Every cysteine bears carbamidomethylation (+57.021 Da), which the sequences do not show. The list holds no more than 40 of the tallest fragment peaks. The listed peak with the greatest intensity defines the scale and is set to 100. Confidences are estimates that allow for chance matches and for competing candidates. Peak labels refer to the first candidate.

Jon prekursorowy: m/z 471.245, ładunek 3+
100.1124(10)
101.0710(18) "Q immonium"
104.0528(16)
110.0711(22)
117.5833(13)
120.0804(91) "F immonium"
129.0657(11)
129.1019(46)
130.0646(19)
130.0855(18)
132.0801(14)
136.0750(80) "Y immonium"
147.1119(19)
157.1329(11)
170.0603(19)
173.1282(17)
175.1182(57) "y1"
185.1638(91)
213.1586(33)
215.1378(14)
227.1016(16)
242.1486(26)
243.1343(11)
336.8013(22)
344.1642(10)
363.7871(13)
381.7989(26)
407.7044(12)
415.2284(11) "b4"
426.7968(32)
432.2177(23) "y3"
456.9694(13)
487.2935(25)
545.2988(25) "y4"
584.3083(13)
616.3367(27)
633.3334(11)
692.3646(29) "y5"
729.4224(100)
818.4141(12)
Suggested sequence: KTNAYAAFLQER, 0.90
Modified residues: none
Formula: C63H98N18O19
From protein: Iron(III) dicitrate transport protein FecA (fecA, A0A0K2G9R9)
Location: 482-493
Organism: Nitrospira moscoviensis

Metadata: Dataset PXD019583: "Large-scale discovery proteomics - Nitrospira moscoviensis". The sample was prepared from Nitrospira moscoviensis. Sample conditions: run type: fraction series; strain: M-1; genome: NZ_CP011801.1; material: cells; medium: NOB mineral salts medium with nitrite; setting: membrane bioreactor, steady state; extract: soluble protein fraction, high pH reversed-phase fractionated; fraction: high pH fraction 8. Digestion protease: trypsin. Acquired on Q Exactive.